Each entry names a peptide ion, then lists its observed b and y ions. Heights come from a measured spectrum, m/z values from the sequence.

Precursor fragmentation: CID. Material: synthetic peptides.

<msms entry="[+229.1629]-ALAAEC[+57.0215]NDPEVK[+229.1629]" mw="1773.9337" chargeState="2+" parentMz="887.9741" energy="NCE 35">
<peak_mz>301.207 376.276 414.291 475.344 485.328 545.774 556.366 685.408 701.440 737.874 816.466 845.439 930.509 959.482 1074.509 1090.540 1219.583 1290.620 1300.604 1361.657 1399.672 1474.741</peak_mz>
<ab>40 110 70 70 70 10 60 100 999 10 20 70 20 30 859 60 40 60 50 40 60 30</ab>
<ion>"b1" "y1" "b2" "y2" "b3" "y7²⁺" "b4" "b5" "y4" "y11²⁺" "y5" "b6" "y6" "b7" "b8" "y7" "y8" "y9" "b10" "y10" "b11" "y11"</ion>
</msms>

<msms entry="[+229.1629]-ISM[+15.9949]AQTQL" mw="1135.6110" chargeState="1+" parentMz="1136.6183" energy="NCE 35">
<peak_mz>343.254 430.286 560.304 577.322 648.359 776.417 794.371 877.465 1005.524</peak_mz>
<ab>70 140 20 120 160 490 80 440 999</ab>
<ion>"b1" "b2" "y5" "b3" "b4" "b5" "y7" "b6" "b7"</ion>
</msms>

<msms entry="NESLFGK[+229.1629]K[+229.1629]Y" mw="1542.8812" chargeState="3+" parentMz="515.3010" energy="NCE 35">
<peak_mz>182.081 244.093 331.125 444.209 448.802 477.313 503.282 539.339 550.847 591.277 607.389 648.299 650.905 681.911 715.426</peak_mz>
<ab>20 160 50 889 130 400 250 140 649 70 260 20 999 60 10</ab>
<ion>"y1" "b2" "b3" "b4" "y3²⁺" "y4²⁺" "b7²⁺" "y2" "y5²⁺" "b5" "y6²⁺" "b6" "y7²⁺" "b8²⁺" "y8²⁺"</ion>
</msms>

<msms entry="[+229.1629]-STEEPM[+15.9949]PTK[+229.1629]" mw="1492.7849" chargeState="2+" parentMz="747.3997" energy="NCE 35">
<peak_mz>317.202 376.276 409.736 418.250 477.323 547.292 574.376 589.302 676.335 721.412 773.388 818.464 920.423 947.507 1076.550 1118.524 1177.597</peak_mz>
<ab>81 197 35 70 35 349 360 23 999 105 35 511 174 93 23 70 35</ab>
<ion>"b1" "y1" "y5²⁺" "b2" "y2" "b3" "y3" "y8²⁺" "b4" "y4" "b5" "y5" "b6" "y6" "y7" "b8" "y8"</ion>
</msms>

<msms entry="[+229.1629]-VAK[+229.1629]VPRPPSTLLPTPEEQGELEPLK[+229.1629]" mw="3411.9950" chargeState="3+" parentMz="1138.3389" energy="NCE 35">
<peak_mz>329.239 376.276 414.773 489.360 555.382 571.835 586.413 603.908 652.434 695.950 700.877 715.455 749.404 757.534 803.016 828.539 848.454 856.602 859.558 904.996 908.085 957.582 958.609 1014.603 1055.578 1071.656 1104.104 1109.756 1142.662 1152.630 1200.207 1228.718 1271.704 1279.207 1293.239 1303.861 1328.742 1390.893 1400.747 1414.302 1462.828 1491.941 1497.800 1507.370 1519.370 1542.889 1598.848 1605.025 1695.900 1718.109 1808.984 1916.210</peak_mz>
<ab>19 154 19 58 58 38 500 38 38 77 58 77 77 288 211 154 77 269 211 96 58 77 288 307 154 173 96 403 77 58 192 77 77 211 307 38 154 38 154 999 38 38 154 96 192 346 77 77 230 135 19 38</ab>
<ion>"b1" "y1" "y5²⁺" "y2" "b6²⁺" "y8²⁺" "y3" "b7²⁺" "b8²⁺" "b9²⁺" "y10²⁺" "y4" "y11²⁺" "b3" "b11²⁺" "y5" "y13²⁺" "b4" "b12²⁺" "y14²⁺" "b13²⁺" "y6" "b14²⁺" "y7" "y17²⁺" "b16²⁺" "y18²⁺" "b6" "y8" "y19²⁺" "b18²⁺" "b19²⁺" "y9" "y21²⁺" "b20²⁺" "b8" "y22²⁺" "b9" "y10" "b22²⁺" "b23²⁺" "b10" "y11" "y23²⁺" "b24²⁺" "y24²⁺" "y12" "b11" "y13" "b12" "y14" "b14"</ion>
</msms>

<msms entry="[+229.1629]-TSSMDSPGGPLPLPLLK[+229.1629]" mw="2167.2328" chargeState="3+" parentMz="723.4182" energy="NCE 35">
<peak_mz>301.726 331.218 350.252 376.276 406.794 418.250 455.320 489.360 505.282 511.862 560.389 588.900 602.444 617.410 636.322 665.937 699.497 709.453 751.349 766.966 812.581 832.486 838.381 876.002 909.633 919.518 935.434 992.456 1022.718 1049.477 1119.770 1259.614 1469.751</peak_mz>
<ab>30 110 340 260 10 20 739 240 60 10 490 160 90 30 220 380 999 370 100 30 40 50 270 30 809 140 20 50 20 190 50 400 110</ab>
<ion>"y3²⁺" "b1" "y4²⁺" "y1" "y5²⁺" "b2" "y6²⁺" "y2" "b3" "y7²⁺" "y8²⁺" "y9²⁺" "y3" "y10²⁺" "b4" "y11²⁺" "y4" "y12²⁺" "b5" "y13²⁺" "y5" "y14²⁺" "b6" "y15²⁺" "y6" "y16²⁺" "b7" "b8" "y7" "b9" "y8" "b11" "b13"</ion>
</msms>

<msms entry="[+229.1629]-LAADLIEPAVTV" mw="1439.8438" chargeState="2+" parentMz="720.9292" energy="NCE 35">
<peak_mz>219.134 343.254 414.291 486.292 600.355 615.335 713.440 826.524 955.566 956.530 1123.656 1222.724</peak_mz>
<ab>33 16 16 459 33 180 33 377 999 377 115 246</ab>
<ion>"y2" "b1" "b2" "y5" "b4" "y6" "b5" "b6" "b7" "y9" "b9" "b10"</ion>
</msms>